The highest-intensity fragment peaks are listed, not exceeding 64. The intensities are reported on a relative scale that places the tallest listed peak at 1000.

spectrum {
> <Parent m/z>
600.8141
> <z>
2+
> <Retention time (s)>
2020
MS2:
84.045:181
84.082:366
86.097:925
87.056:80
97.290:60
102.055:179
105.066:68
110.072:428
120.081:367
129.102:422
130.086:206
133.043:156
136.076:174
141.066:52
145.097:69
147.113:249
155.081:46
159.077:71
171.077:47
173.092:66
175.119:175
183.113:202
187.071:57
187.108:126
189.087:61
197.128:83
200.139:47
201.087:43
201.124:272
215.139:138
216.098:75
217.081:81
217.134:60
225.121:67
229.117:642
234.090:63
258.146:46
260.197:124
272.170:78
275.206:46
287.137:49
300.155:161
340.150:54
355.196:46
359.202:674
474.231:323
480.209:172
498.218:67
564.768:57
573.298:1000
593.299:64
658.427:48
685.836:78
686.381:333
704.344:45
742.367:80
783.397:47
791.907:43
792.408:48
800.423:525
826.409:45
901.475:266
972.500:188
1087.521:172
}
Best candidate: LDATNIVDSPR
Probability: 0.99
Close rivals: n/a
PTMs: none
Matched intensity: 56%
Backbone bonds with an ion: 10 of 10
Source protein: Bifunctional protein FolC subfamily protein (TGGT1_271350, S7WCZ6)
Residues: 151-161
Measured neutral mass: 1199.614 Da
Order taken from the database: none
Peak labels: 86.097 (immonium L/I), 87.056 (immonium N), 145.097 (AT-CO internal), 155.081 (AT-H2O internal), 159.077 (DA-CO internal), 173.092 (AT internal), 175.119 (y1), 187.071 (DA internal), 201.124 (a2), 216.098 (TN internal), 229.117 (b2), 272.170 (y2), 287.137 (ATN internal), 300.155 (b3), 359.202 (y3), 474.231 (y4), 498.218 (b5-NH3), 573.298 (y5), 686.381 (y6), 783.397 (y7-NH3), 800.423 (y7), 901.475 (y8), 972.500 (y9), 1087.521 (y10)

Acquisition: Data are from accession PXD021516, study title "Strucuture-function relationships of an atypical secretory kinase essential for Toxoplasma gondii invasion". Sample origin: Toxoplasma gondii GT1. Toxoplasma gondii tachyzoites with the rhoptry kinase RON13 knocked down were compared with parental parasites. RON4 was immunoprecipitated and analysed by mass spectrometry to study the RON complex. The study aims to show how RON13 affects phosphorylation and invasion. The enzyme used for digestion was trypsin. The instrument used was Q Exactive Plus.